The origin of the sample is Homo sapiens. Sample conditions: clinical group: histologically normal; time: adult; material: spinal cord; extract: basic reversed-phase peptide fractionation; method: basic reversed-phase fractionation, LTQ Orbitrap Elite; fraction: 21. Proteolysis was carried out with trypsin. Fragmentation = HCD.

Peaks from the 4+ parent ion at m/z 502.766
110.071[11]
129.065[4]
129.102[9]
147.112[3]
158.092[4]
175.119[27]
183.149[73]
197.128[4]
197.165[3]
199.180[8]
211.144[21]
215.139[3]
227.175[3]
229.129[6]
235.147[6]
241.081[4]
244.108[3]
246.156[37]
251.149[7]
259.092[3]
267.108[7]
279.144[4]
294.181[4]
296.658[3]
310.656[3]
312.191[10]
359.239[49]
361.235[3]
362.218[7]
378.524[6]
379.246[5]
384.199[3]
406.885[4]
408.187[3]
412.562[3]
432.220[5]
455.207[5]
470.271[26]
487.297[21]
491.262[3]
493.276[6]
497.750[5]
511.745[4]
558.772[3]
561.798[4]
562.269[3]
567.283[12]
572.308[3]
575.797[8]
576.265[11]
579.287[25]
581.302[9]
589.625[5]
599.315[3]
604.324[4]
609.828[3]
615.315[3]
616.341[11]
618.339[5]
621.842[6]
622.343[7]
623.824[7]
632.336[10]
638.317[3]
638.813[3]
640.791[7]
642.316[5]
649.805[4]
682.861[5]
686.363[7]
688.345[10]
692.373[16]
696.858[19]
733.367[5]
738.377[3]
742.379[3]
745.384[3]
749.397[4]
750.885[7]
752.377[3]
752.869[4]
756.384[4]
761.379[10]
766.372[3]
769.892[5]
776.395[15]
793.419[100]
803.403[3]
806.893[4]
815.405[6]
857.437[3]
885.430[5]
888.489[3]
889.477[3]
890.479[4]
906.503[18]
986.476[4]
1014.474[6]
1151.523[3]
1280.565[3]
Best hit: KIHEEEVRELQ[Deamidated]EQLAR (prob. 99%)
Formula: C85H142N26O30
Bonds covered: 13 of 15
Source protein: Glial fibrillary acidic protein (GFAP, P14136)
Position in protein: 202-217
Organism: Homo sapiens
Matched peaks:
- 175.119: y(1)
- 246.156: y(2)
- 359.239: y(3)
- 487.297: y(4)
- 616.341: y(5)
- 745.384: y(6)
- 572.308: y(9)^2+
- 621.842: y(10)^2+
- 686.363: y(11)^2+
- 750.885: y(12)^2+
- 815.405: y(13)^2+
- 589.625: y(14)^3+
- 379.246: b(3)
- 766.372: b(6)
- 575.797: b(9)^2+
- 384.199: b(9)^3+
- 632.336: b(10)^2+
- 696.858: b(11)^2+
- 761.379: b(12)^2+
- 158.092: y(1)-NH3
- 229.129: y(2)-NH3
- 470.271: y(4)-NH3
- 599.315: y(5)-NH3
- 806.893: y(13)-NH3^2+
- 361.235: b(3)-H2O
- 362.218: b(3)-NH3
- 491.262: b(4)-NH3
- 310.656: b(5)-NH3^2+
- 567.283: b(9)-NH3^2+
- 623.824: b(10)-NH3^2+
- 688.345: b(11)-NH3^2+
- 752.377: b(12)-H2O^2+
- 752.869: b(12)-NH3^2+
- 738.377: a(6)
- 110.071: immonium H
- 622.343: y(10)^2+ 13C